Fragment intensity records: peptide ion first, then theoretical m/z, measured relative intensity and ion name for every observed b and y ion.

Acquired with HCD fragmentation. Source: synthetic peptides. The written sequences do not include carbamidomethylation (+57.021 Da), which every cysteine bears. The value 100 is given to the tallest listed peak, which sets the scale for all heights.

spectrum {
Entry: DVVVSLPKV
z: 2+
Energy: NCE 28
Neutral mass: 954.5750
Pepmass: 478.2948
m/e | Rel. Int. | Ion
----- | ----- | -----
118.086 | 1 | y1+
215.103 | 96 | b2+
246.181 | 5 | y2+
314.171 | 43 | b3+
321.713 | 1 | y6++
343.234 | 95 | y3+
371.247 | 3 | y7++
413.239 | 4 | b4+
420.781 | 1 | y8++
456.318 | 11 | y4+
500.271 | 1 | b5+
543.350 | 74 | y5+
642.419 | 82 | y6+
741.487 | 100 | y7+
}

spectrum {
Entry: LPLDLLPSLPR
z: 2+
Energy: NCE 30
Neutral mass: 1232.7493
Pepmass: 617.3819
m/e | Rel. Int. | Ion
----- | ----- | -----
175.119 | 3 | y1+
211.144 | 27 | b2+
272.172 | 6 | y2+
285.174 | 1 | y5++
324.228 | 7 | b3+
385.256 | 1 | y3+
439.255 | 30 | b4+
472.288 | 2 | y4+
512.313 | 1 | y9++
552.339 | 33 | b5+
560.840 | 65 | y10++
569.341 | 100 | y5+
665.423 | 15 | b6+
682.425 | 29 | y6+
795.509 | 15 | y7+
910.536 | 27 | y8+
1023.620 | 22 | y9+
1120.672 | 4 | y10+
}

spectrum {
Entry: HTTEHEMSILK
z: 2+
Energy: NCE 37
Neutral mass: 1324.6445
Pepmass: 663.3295
m/e | Rel. Int. | Ion
----- | ----- | -----
147.113 | 100 | y1+
239.114 | 81 | b2+
260.197 | 65 | y2+
303.635 | 18 | b5++
368.156 | 97 | b6++
433.677 | 37 | b7++
460.313 | 11 | y4+
469.204 | 19 | b4+
477.193 | 83 | b8++
720.396 | 11 | y6+
735.306 | 19 | b6+
1087.545 | 40 | y9+
}

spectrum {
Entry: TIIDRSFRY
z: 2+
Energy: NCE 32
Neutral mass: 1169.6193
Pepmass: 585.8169
m/e | Rel. Int. | Ion
----- | ----- | -----
182.081 | 100 | y1+
215.139 | 28 | b2+
338.182 | 3 | y2+
364.696 | 70 | y5++
422.209 | 9 | y6++
478.751 | 7 | y7++
485.251 | 3 | y3+
495.280 | 28 | b8++
535.293 | 3 | y8++
572.283 | 10 | y4+
728.384 | 3 | y5+
833.452 | 7 | b7+
843.411 | 3 | y6+
}

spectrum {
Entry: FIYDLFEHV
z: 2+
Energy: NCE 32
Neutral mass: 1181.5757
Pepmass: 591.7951
m/e | Rel. Int. | Ion
----- | ----- | -----
255.145 | 59 | y2+
261.160 | 31 | b2+
384.188 | 18 | y3+
531.256 | 13 | y4+
644.340 | 24 | y5+
759.367 | 29 | y6+
922.430 | 100 | y7+
}

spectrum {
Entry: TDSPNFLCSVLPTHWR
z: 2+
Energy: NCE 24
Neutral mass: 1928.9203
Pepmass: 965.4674
m/e | Rel. Int. | Ion
----- | ----- | -----
175.119 | 17 | y1+
304.114 | 5 | b3+
361.198 | 23 | y2+
498.257 | 9 | y3+
515.210 | 6 | b5+
662.278 | 12 | b6+
696.358 | 97 | y5+
708.366 | 8 | y11++
775.362 | 16 | b7+
809.442 | 40 | y6+
813.914 | 86 | y13++
857.430 | 100 | y14++
908.510 | 10 | y7+
935.393 | 9 | b8+
995.542 | 30 | y8+
1121.493 | 14 | b10+
1155.573 | 55 | y9+
1234.577 | 20 | b11+
1268.657 | 41 | y10+
1415.725 | 7 | y11+
1569.737 | 9 | b14+
1755.816 | 6 | b15+
}

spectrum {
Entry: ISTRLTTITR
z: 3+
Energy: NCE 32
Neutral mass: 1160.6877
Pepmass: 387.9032
m/e | Rel. Int. | Ion
----- | ----- | -----
175.119 | 8 | y1+
201.123 | 1 | b2+
276.167 | 3 | y2+
387.229 | 1 | b7++
389.251 | 2 | y3+
430.769 | 1 | y7++
458.272 | 1 | b4+
481.293 | 16 | y8++
490.298 | 4 | y4+
494.295 | 1 | b9++
524.809 | 100 | y9++
571.356 | 1 | b5+
591.346 | 6 | y5+
672.404 | 1 | b6+
704.430 | 7 | y6+
773.452 | 3 | b7+
}

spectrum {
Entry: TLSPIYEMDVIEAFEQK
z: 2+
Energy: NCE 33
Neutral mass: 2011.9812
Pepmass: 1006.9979
m/e | Rel. Int. | Ion
----- | ----- | -----
147.113 | 18 | y1+
215.139 | 100 | b2+
275.171 | 45 | y2+
302.171 | 40 | b3+
399.224 | 23 | b4+
404.214 | 40 | y3+
512.308 | 16 | b5+
551.282 | 77 | y4+
605.295 | 3 | y10++
622.320 | 90 | y5+
675.371 | 11 | b6+
751.348 | 96 | y12++
751.362 | 96 | y6+
856.416 | 30 | y14++
864.446 | 87 | y7+
899.932 | 3 | y15++
963.515 | 42 | y8+
1050.481 | 3 | b9+
1078.542 | 69 | y9+
1209.582 | 80 | y10+
1338.625 | 72 | y11+
1501.688 | 84 | y12+
1614.772 | 9 | y13+
1711.825 | 13 | y14+
}

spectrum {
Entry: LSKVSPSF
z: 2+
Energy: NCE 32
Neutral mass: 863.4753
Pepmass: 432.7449
m/e | Rel. Int. | Ion
----- | ----- | -----
166.086 | 100 | y1+
201.123 | 11 | b2+
253.118 | 28 | y2+
306.689 | 4 | b6++
329.218 | 7 | b3+
350.171 | 46 | y3+
428.287 | 18 | b4+
437.203 | 32 | y4+
515.319 | 29 | b5+
536.271 | 3 | y5+
612.372 | 3 | b6+
664.366 | 19 | y6+
699.404 | 9 | b7+
751.398 | 55 | y7+
}

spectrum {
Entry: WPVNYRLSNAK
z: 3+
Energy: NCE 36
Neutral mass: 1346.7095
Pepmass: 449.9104
m/e | Rel. Int. | Ion
----- | ----- | -----
147.113 | 68 | y1+
218.150 | 26 | y2+
332.193 | 6 | y3+
419.225 | 13 | y4+
483.262 | 24 | y8++
532.309 | 14 | y5+
532.796 | 26 | y9++
581.322 | 46 | y10++
688.410 | 13 | y6+
851.473 | 29 | y7+
965.516 | 100 | y8+
1064.585 | 52 | y9+
}

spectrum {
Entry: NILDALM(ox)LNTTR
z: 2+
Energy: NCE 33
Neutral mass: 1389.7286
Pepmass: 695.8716
m/e | Rel. Int. | Ion
----- | ----- | -----
175.119 | 14 | y1+
228.134 | 100 | b2+
276.167 | 10 | y2+
341.218 | 25 | b3+
376.192 | 2 | y6++
377.214 | 15 | y3+
432.734 | 3 | y7++
456.245 | 9 | b4+
468.253 | 1 | y8++
491.257 | 29 | y4+
527.282 | 8 | b5+
582.308 | 2 | y10++
604.341 | 41 | y5+
640.366 | 2 | b6+
751.377 | 49 | y6+
787.402 | 2 | b7+
864.461 | 31 | y7+
935.498 | 40 | y8+
1050.525 | 73 | y9+
1163.609 | 74 | y10+
}

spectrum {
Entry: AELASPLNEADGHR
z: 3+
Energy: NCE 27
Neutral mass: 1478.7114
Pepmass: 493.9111
m/e | Rel. Int. | Ion
----- | ----- | -----
156.593 | 1 | y2++
175.119 | 4 | y1+
201.087 | 57 | b2+
242.617 | 1 | y4++
278.135 | 1 | y5++
312.178 | 1 | y2+
314.171 | 13 | b3+
342.657 | 1 | y6++
369.199 | 11 | y3+
385.208 | 2 | b4+
399.678 | 4 | y7++
456.220 | 4 | y8++
472.240 | 2 | b5+
484.226 | 7 | y4+
504.746 | 100 | y9++
548.263 | 63 | y10++
555.263 | 12 | y5+
569.293 | 1 | b6+
583.781 | 25 | y11++
640.323 | 26 | y12++
682.377 | 1 | b7+
684.306 | 6 | y6+
704.844 | 1 | y13++
796.420 | 1 | b8+
798.349 | 13 | y7+
911.433 | 4 | y8+
925.463 | 1 | b9+
1008.486 | 7 | y9+
1095.518 | 2 | y10+
1166.555 | 1 | y11+
}

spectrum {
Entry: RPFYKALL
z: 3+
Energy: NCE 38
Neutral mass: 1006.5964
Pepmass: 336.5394
m/e | Rel. Int. | Ion
----- | ----- | -----
132.102 | 56 | y1+
254.161 | 100 | b2+
382.216 | 5 | b6++
401.230 | 40 | b3+
444.318 | 7 | y4+
564.293 | 41 | b4+
692.388 | 31 | b5+
}

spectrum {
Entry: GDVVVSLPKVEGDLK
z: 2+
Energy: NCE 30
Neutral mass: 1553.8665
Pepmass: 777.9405
m/e | Rel. Int. | Ion
----- | ----- | -----
147.113 | 15 | y1+
173.056 | 1 | b2+
260.197 | 36 | y2+
272.124 | 76 | b3+
371.193 | 55 | b4+
432.245 | 8 | y4+
443.256 | 6 | y8++
470.261 | 13 | b5+
499.798 | 1 | y9++
543.314 | 9 | y10++
557.293 | 10 | b6+
561.288 | 7 | y5+
592.848 | 21 | y11++
642.382 | 22 | y12++
660.356 | 9 | y6+
670.377 | 3 | b7+
691.916 | 12 | y13++
749.430 | 1 | y14++
788.451 | 4 | y7+
885.504 | 100 | y8+
994.593 | 2 | b10+
998.588 | 18 | y9+
1085.620 | 76 | y10+
1123.636 | 3 | b11+
1184.688 | 48 | y11+
1283.757 | 11 | y12+
1295.684 | 18 | b13+
1408.768 | 2 | b14+
}